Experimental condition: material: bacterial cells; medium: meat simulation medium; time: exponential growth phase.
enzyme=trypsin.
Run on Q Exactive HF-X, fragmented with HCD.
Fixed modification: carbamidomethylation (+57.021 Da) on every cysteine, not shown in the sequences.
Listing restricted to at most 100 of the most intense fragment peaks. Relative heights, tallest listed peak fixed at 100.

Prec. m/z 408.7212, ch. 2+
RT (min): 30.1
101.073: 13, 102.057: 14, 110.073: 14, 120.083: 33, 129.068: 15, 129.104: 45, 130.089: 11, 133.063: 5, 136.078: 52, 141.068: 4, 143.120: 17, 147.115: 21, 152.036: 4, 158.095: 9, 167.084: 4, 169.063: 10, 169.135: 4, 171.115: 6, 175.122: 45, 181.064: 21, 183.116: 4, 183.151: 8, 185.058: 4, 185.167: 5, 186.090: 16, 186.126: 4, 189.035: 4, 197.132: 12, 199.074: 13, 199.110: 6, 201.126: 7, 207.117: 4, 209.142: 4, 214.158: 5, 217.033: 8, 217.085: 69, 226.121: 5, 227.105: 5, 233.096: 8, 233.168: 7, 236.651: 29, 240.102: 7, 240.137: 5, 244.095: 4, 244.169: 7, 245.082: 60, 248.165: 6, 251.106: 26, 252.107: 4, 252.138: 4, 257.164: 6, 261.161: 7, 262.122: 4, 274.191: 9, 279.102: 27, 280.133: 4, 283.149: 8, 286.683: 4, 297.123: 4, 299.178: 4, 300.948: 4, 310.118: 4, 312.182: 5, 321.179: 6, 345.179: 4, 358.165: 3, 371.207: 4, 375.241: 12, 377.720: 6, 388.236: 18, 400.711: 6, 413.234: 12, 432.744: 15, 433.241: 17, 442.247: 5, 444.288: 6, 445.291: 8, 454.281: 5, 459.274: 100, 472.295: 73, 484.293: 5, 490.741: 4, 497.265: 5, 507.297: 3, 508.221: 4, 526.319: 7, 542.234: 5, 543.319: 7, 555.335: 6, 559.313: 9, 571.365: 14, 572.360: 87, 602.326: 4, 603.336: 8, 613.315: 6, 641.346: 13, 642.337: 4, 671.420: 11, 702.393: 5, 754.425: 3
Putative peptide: DEIANVR
How sure: 98%
Alternatives: none close
Molecular formula: C33H57N11O13
Theoretical neutral mass: 815.4137 Da
Mass error: +17.3 ppm
Intensity explained: 34%
Bonds covered: 5 of 6
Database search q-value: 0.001
Protein match: Chaperone protein ClpB (clpB, A0A2X0QM83)
Location: 466-472
Species: Brochothrix thermosphacta
Measured neutral mass: 815.428 Da
Residues the ladder does not order: D1-E2
Annotation: 175.122 is y1, 274.191 is y2, 388.236 is y3, 459.274 is y4, 572.360 is y5, 286.683 is y5²⁺, 245.082 is b2, 358.165 is b3, 158.095 is y1-NH3, 257.164 is y2-NH3, 371.207 is y3-NH3, 442.247 is y4-NH3, 555.335 is y5-NH3, 217.085 is a2, 299.178 is int(IAN), 102.057 is immonium E